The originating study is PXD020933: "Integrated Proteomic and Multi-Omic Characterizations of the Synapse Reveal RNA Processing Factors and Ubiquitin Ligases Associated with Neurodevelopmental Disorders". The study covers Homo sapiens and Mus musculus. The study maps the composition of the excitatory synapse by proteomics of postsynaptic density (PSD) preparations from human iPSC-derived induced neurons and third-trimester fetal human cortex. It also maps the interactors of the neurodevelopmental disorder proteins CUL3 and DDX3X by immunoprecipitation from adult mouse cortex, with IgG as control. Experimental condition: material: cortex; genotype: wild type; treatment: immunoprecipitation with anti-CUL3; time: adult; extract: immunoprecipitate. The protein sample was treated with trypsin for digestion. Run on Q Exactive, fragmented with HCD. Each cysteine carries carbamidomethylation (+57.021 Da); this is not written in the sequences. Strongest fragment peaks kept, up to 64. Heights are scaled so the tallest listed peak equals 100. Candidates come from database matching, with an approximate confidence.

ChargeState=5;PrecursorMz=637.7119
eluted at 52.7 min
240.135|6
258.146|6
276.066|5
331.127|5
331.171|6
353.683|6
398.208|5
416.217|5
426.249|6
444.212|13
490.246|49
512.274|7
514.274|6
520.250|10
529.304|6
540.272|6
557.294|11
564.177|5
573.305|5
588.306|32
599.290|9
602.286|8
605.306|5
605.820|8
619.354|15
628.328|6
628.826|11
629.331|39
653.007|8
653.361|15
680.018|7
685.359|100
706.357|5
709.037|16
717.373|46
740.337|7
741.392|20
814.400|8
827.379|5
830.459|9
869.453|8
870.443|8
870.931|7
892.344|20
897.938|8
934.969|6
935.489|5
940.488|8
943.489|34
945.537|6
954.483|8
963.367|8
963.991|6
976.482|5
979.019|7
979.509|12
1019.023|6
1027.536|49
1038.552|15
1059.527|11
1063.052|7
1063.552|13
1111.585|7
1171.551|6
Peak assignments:
- 685.36: y17^3+
- 1027.54: y17^2+
- 629.33: y15^3+
- 943.49: y15^2+
- 892.34: b10
- 741.39: y19^3+
- 709.04: y18^3+
- 1063.55: y8-NH3
- 599.29: b8-H2O
- 653.01: y16^3+
- 1063.05: y18^2+
- 979.02: y16^2+
- 1111.59: y19^2+
- 240.14: b3-H2O
- 934.97: y15-NH3^2+
- 258.15: b3
- 1019.02: y17-NH3^2+
- 398.21: b5-H2O
- 976.48: y27^3+
- 416.22: b5
- 276.07: internal CD
First choice: VASASGGSCDAPAPAPFNHRPGRPYCPFIK (0.90)
PTMs: only the fixed ones; Monoisotopic mass: 3183.5131 Da; Protein match: Drebrin (Dbn1, Q9QXS6); Position in protein: 300-329; Taxon: Mus musculus; Observed mass: 3183.523 Da